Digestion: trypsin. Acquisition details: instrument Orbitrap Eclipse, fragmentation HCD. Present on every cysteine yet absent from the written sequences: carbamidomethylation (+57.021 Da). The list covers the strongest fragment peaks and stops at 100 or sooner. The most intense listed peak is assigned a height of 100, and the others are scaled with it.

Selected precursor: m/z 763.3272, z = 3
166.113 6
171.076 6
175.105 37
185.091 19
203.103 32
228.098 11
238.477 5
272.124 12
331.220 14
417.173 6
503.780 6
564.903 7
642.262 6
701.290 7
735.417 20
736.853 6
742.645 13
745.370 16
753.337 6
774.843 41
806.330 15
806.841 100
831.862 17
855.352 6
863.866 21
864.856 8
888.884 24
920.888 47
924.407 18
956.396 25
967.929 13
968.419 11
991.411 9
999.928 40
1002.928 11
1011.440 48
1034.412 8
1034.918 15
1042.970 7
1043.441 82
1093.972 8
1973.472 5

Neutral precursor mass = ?
Multiplying (m/z − 1.00728) by 3 gives a neutral mass of 2286.960 Da.

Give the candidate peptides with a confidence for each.
1. TTSSANNPNLM[Oxidation]YQDECDRR, 0.99

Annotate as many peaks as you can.
806.841 y12++; 1043.441 y17++; 1011.440 y17-CH4SO++; 920.888 y14++; 774.843 y12-CH4SO++; 999.928 y16++; 175.105 a2; 203.103 b2; 956.396 y15++; 888.884 y14-CH4SO++; 863.866 y13++; 185.091 b2-H2O; 924.407 y15-CH4SO++; 831.862 y13-CH4SO++; 1034.918 y17-NH3++; 331.220 y2; 967.929 y16-CH4SO++; 272.124 b3-H2O; 991.411 y16-NH3++; 1093.972 y18++; 701.290 y10++; 166.113 y2++; 855.352 y13-NH3++

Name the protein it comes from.
RNA helicase (Ddx17, G3IJD1), residues 492 to 510.

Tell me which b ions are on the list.
b2.

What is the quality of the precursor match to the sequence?
The calculated m/z comes out at 763.3271, for an error of +0.2 ppm.

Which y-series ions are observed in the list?
y2, y10, y12, y13, y14, y15, y16, y17 and y18.